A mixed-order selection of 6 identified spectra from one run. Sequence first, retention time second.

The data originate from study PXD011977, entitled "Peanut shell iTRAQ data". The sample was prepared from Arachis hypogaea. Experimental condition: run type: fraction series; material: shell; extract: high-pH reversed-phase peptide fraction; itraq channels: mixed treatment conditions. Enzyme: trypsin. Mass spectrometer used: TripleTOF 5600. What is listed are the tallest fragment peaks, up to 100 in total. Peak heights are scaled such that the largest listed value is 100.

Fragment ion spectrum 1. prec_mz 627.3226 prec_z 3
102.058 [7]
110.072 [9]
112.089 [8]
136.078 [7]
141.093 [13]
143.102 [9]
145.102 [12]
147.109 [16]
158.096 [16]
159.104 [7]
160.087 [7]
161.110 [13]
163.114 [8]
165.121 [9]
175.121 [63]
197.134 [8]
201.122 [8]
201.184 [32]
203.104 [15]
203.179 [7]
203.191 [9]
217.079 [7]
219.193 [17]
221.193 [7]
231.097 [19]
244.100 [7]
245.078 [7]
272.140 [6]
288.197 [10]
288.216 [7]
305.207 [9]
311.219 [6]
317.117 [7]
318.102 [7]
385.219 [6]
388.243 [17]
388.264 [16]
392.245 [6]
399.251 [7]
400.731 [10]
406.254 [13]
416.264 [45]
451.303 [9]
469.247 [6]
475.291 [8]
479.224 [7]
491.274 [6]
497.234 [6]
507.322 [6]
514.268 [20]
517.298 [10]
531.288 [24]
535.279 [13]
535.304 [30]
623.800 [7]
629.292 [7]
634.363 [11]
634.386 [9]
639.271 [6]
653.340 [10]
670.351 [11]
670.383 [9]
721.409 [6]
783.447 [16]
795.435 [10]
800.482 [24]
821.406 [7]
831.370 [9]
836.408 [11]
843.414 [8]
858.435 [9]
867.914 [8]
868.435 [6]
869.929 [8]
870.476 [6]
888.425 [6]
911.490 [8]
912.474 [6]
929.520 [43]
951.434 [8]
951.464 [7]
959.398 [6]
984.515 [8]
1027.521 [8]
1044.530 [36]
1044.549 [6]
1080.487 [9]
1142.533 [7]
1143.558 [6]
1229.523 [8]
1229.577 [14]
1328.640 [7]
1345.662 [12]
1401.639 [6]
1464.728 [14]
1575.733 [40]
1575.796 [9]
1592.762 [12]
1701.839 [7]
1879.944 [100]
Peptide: (+304.21)-TEVSDDELRDQLR
Probability: 99%
Assigned peaks:
m/z 112.089: immonium R-NH3
m/z 175.121: y1
m/z 385.219: LRD internal
m/z 406.254: b1
m/z 416.264: y3
m/z 514.268: y4-NH3
m/z 517.298: b2-H2O
m/z 531.288: y4
m/z 535.304: b2
m/z 623.800: y10(2+)
m/z 634.363: b3
m/z 670.351: y5-NH3
m/z 721.409: b4
m/z 783.447: y6-NH3
m/z 800.482: y6
m/z 911.490: y7-H2O
m/z 912.474: y7-NH3
m/z 929.520: y7
m/z 951.464: b6
m/z 1027.521: y8-NH3
m/z 1044.549: y8
m/z 1080.487: b7
m/z 1142.533: y9-NH3
m/z 1229.577: y10-NH3
m/z 1328.640: y11-NH3
m/z 1345.662: y11
m/z 1464.728: b10
m/z 1575.733: b11-NH3
m/z 1592.762: b11
Recorded at 13.3 min

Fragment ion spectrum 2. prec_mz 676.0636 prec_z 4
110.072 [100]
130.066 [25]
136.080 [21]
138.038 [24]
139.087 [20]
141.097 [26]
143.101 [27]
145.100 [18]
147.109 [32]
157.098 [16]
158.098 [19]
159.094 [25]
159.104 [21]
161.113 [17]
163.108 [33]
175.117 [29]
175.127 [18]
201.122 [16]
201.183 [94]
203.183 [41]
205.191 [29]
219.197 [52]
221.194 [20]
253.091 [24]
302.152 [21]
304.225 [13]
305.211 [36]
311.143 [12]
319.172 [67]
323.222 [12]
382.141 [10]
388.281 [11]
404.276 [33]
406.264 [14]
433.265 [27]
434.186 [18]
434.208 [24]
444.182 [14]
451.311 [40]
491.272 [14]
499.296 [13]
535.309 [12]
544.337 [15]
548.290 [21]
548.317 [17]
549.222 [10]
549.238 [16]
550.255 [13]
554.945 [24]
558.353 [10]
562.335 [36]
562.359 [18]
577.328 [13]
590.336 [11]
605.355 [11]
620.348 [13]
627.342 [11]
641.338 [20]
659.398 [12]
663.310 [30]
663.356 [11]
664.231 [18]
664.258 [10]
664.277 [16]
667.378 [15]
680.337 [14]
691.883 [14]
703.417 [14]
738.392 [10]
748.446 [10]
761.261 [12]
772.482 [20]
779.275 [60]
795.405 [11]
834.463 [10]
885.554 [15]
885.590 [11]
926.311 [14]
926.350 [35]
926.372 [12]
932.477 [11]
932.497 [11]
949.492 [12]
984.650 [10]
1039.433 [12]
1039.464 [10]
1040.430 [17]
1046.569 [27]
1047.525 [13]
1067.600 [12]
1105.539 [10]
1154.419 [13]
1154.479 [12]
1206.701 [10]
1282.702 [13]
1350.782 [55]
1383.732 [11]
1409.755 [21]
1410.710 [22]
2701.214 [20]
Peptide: (+304.21)-QDDK(+304.21)WEHDLFDDDDGSR
Probability: 99%
Assigned peaks:
m/z 110.072: immonium H
m/z 159.094: immonium W
m/z 175.117: y1
m/z 305.211: intact tag
m/z 319.172: y3
m/z 433.265: b1
m/z 434.208: y4
m/z 548.290: b2
m/z 548.317: b4(2+)
m/z 549.222: y5
m/z 554.945: b8(3+)
m/z 663.356: DDK(+304.21) internal
m/z 664.258: y6
m/z 761.261: y7-H2O
m/z 779.275: y7
m/z 926.350: y8
m/z 1039.433: y9
m/z 1154.479: y10
Another precursor seems to contribute: (+304.21)-VSAPLLVIHGGDDK(+304.21) (3+), giving b4 659.398, y4 738.392, b5 772.482, y6 932.477
Recorded at 20.5 min

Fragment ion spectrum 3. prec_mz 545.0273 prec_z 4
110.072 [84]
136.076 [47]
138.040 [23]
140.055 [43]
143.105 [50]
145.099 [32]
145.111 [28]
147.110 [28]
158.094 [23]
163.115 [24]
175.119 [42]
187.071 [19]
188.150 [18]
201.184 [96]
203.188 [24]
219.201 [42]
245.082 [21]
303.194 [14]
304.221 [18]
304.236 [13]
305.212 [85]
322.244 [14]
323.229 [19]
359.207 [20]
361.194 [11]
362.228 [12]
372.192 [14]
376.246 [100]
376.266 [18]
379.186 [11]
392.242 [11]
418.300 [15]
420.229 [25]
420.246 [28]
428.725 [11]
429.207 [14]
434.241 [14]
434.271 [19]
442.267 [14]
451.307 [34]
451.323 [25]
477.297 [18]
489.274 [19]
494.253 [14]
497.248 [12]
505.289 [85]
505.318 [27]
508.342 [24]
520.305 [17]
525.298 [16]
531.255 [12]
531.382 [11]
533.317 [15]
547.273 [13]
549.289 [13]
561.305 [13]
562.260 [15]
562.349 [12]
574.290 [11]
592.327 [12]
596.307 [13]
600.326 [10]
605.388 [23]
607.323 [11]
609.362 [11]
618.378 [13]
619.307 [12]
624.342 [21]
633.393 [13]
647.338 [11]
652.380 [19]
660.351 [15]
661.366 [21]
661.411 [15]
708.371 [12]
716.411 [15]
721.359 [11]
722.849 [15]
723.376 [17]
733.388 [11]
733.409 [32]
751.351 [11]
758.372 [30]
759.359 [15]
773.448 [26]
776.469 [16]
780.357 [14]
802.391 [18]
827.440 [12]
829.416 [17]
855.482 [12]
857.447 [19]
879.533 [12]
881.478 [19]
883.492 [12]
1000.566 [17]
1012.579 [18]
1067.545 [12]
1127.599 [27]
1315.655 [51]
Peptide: (+304.21)-AELDEGMDEEFRK(+304.21)
Probability: 99%
Assigned peaks:
m/z 305.212: intact tag
m/z 376.246: b1
m/z 442.267: y4(2+)
m/z 451.323: y1
m/z 477.297: a2
m/z 505.289: b2
m/z 618.378: b3
m/z 722.849: y9(2+)
m/z 733.409: b4
m/z 780.357: y10(2+)
m/z 1012.579: y5
m/z 1127.599: y6
m/z 1315.655: y8
Recorded at 17.8 min

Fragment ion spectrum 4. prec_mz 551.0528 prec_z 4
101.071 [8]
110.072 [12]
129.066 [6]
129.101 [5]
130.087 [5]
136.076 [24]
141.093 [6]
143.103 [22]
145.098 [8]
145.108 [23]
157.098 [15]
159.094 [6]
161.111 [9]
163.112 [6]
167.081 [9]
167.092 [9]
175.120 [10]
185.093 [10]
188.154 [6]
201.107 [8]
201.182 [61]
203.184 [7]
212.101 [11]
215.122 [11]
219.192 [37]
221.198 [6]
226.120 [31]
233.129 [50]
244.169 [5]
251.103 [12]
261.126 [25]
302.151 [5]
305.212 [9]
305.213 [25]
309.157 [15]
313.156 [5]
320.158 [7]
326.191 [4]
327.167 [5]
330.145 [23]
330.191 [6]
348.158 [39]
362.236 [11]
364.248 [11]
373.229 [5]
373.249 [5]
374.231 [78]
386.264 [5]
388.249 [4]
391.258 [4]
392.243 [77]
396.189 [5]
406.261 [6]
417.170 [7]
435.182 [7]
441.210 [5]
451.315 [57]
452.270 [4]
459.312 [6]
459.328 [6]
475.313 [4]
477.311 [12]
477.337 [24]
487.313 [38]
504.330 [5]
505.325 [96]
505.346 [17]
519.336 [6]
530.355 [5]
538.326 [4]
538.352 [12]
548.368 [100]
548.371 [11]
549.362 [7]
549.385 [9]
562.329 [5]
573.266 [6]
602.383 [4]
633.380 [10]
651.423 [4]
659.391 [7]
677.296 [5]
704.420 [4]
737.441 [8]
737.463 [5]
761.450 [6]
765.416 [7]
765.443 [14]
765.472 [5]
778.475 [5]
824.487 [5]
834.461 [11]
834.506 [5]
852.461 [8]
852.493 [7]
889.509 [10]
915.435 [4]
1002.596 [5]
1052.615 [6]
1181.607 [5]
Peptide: (+304.21)-SLPYSPYSPQTQPK(+304.21)
Probability: 99%
Assigned peaks:
m/z 101.071: immonium Q
m/z 136.076: immonium Y
m/z 305.212: intact tag
m/z 309.157: PQT-H2O internal
m/z 327.167: PQT internal
m/z 364.248: a1
m/z 392.243: b1
m/z 451.315: y1
m/z 477.337: a2
m/z 487.313: b2-H2O
m/z 505.325: b2
m/z 530.355: y2-H2O
m/z 548.371: y2
m/z 573.266: PYSPQ internal
m/z 602.383: b3
m/z 659.391: y3-NH3
m/z 765.443: b4
m/z 834.461: b5-H2O
m/z 852.461: b5
m/z 1002.596: y6
m/z 1181.607: b8-H2O
Recorded at 16.3 min

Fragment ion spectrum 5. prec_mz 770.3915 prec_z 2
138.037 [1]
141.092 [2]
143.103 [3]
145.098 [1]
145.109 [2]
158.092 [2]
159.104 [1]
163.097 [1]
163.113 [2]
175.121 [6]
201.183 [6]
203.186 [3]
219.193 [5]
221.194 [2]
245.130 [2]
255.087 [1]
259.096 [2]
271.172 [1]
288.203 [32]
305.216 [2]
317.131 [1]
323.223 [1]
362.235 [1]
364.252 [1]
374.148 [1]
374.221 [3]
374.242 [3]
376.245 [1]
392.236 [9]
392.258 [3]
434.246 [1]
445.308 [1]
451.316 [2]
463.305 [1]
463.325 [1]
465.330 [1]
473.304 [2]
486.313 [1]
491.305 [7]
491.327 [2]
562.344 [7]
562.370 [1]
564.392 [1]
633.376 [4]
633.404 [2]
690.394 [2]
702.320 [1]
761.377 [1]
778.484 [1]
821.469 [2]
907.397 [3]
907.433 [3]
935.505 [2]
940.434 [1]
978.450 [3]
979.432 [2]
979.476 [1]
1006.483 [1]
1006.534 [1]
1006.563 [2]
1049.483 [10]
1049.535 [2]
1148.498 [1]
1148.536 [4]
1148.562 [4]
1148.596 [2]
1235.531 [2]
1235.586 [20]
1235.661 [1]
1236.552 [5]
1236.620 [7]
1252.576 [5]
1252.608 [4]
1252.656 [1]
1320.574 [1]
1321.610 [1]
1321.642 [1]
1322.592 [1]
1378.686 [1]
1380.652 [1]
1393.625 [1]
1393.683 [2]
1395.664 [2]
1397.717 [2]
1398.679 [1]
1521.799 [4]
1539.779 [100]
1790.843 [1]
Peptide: (+304.21)-SVAAGMNAMDLR
Probability: 99%
Assigned peaks:
m/z 158.092: y1-NH3
m/z 175.121: y1
m/z 271.172: y2-NH3
m/z 288.203: y2
m/z 364.252: a1
m/z 374.148: AGMN internal
m/z 463.325: a2
m/z 473.304: b2-H2O
m/z 491.305: b2
m/z 562.344: b3
m/z 633.376: b4
m/z 702.320: y6-NH3
m/z 907.397: y8
m/z 935.505: b7
m/z 978.450: y9
m/z 1006.534: b8
m/z 1049.483: y10
m/z 1148.562: y11
m/z 1235.586: b10-NH3
m/z 1252.608: b10
Recorded at 20.6 min

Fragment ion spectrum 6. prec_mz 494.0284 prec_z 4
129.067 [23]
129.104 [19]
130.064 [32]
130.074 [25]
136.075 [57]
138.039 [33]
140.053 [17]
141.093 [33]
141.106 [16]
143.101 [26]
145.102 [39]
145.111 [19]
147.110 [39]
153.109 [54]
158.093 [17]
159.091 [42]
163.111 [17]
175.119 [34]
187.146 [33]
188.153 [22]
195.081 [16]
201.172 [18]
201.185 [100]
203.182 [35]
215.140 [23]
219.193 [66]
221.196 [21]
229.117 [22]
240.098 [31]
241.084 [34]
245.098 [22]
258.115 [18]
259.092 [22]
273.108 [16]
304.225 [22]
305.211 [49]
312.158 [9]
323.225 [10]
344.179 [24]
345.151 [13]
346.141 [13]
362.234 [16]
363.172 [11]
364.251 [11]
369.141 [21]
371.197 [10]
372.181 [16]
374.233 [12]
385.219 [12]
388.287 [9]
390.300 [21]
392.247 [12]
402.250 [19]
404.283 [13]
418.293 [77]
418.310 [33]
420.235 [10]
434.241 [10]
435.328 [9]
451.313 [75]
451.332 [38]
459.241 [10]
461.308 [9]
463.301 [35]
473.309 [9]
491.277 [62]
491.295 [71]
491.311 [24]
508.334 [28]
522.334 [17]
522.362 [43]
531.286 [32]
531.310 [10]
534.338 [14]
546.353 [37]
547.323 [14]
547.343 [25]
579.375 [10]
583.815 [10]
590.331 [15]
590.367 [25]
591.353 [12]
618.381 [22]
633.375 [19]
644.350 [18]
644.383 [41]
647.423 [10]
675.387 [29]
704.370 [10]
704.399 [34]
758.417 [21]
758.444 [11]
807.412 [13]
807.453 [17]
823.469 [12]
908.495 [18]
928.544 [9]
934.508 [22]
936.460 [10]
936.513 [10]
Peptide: (+304.21)-WVNFTLEEQAK(+304.21)
Probability: 90%
Assigned peaks:
m/z 159.091: immonium W
m/z 305.211: intact tag
m/z 451.313: y1
m/z 463.301: a1
m/z 491.295: b1
m/z 522.362: y2
m/z 590.367: b2
m/z 633.375: y3-NH3
m/z 704.399: b3
m/z 908.495: y5
m/z 934.508: b5-H2O
Recorded at 32.2 min